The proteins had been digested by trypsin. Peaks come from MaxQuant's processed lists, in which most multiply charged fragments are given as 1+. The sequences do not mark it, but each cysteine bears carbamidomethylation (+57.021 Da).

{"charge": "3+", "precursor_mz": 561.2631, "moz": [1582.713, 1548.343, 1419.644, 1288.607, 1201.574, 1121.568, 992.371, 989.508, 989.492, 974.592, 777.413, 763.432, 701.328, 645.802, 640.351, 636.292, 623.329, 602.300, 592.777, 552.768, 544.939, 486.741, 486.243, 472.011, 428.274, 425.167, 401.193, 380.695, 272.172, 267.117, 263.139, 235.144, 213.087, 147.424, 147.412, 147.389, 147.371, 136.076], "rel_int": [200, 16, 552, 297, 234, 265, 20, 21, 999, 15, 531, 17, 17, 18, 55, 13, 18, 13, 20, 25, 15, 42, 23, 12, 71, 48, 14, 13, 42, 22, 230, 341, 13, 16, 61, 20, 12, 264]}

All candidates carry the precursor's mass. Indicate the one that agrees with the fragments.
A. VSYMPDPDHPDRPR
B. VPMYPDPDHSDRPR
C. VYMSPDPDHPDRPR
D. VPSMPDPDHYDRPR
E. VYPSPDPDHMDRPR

Candidate C. The counts of b and y ions that match are 8 for A, 3 for B, 11 for C, 3 for D and 5 for E.

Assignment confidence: 0.99
Identified fragments: y2+ = 272.17, y3+ = 428.27, y5+ = 640.35, y6+ = 777.41, y8+ = 989.49, y9++ = 552.77, y10+ = 1201.57, y11+ = 1288.61, y12+ = 1419.64, y13+ = 1582.71, b2+ = 263.14, y5-NH3+ = 623.33, y6-NH3++ = 380.70, y8-H2O++ = 486.24, y8-NH3++ = 486.74, y10-NH3++ = 592.78, y11-NH3++ = 636.29, y12-H2O++ = 701.33, a2+ = 235.14, int(PD) = 213.09, int(PDPD) = 425.17, Y immonium = 136.08